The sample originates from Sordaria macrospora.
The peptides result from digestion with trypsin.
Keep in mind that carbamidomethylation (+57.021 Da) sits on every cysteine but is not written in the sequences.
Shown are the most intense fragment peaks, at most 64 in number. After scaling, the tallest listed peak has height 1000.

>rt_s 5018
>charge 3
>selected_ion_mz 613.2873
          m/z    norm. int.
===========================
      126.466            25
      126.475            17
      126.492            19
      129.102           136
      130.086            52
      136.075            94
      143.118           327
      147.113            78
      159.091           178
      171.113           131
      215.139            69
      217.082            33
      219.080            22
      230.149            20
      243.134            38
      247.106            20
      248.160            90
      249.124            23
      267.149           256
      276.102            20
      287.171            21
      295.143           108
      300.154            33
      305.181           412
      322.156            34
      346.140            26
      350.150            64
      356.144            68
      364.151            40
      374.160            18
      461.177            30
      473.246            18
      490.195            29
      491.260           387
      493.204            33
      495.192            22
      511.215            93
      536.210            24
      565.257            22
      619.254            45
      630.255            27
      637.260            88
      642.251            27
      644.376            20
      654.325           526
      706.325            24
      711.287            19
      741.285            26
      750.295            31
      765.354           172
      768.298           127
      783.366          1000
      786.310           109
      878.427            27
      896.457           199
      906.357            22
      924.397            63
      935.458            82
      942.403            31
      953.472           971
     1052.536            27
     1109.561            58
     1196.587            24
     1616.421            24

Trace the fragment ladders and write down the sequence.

Precursor record: m/z 613.2873 | charge 3+ | neutral mass 1836.840 Da.

Beginning at water plus a proton (19.018), read the y ions from the C-terminus:
y1 147.113: +128.095 = K
y2 248.160: +101.047 = T
y3 305.181: +57.021 = G
y4 491.260: +186.079 = W
y5 654.325: +163.065 = Y
y6 783.366: +129.041 = E
y7 896.457: +113.091 = L/I
y8 953.472: +57.015 = G
y9 1052.536: +99.064 = V
y10 1109.561: +57.025 = G
y11 1196.587: +87.026 = S
Mass difference, last y ion to MH+: 641.26 = an unresolved gap

The b ladder begins at 1.007 (a proton) and is read from the N-terminus:
b2 295.143: +294.136 = tentatively F + F
b4 511.215: +216.072 = possibly D + T, or E + S
b5 642.251: +131.036 = M
b7 786.310: +144.059 = possibly G + S
b? 942.403: +156.093 = possibly R, or G + V

From these steps alone: [294.136][216.072]MSGVGLEYWGTK. L stands for leucine or isoleucine, which have the same mass.

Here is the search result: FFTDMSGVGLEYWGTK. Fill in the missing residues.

294.136 Da is FF, whose residues add up to 294.137.
216.072 Da is TD, whose residues add up to 216.075.
Total: 1836.839 Da calculated, 1836.840 Da from the precursor.

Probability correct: 0.99
Matched peaks:
783.366: y6
953.472: y8
654.325: y5
305.181: y3
491.260: y4
143.118: GL-CO internal
267.149: a2
896.457: y7
159.091: imm. W
765.354: y6-H2O
129.102: y1-H2O
171.113: GL internal
768.298: b7-H2O
786.310: b7
295.143: b2
136.075: imm. Y
511.215: b4
248.160: y2
935.458: y8-H2O
147.113: y1
215.139: LE-CO internal
350.150: YW internal
924.397: b9-H2O
1109.561: y10
130.086: y1-NH3
364.151: FTD internal
243.134: LE internal
322.156: YW-CO internal
493.204: b4-H2O
300.154: GLE internal
217.082: TD internal
942.403: b9
1052.536: y9
642.251: b5
878.427: y7-H2O
346.140: FTD-H2O internal
1196.587: y11
536.210: EYWG internal
249.124: FT internal
219.080: MS internal
495.192: FTDM internal
287.171: y3-H2O
276.102: MSG internal
230.149: y2-H2O
711.287: b6-H2O
473.246: y4-H2O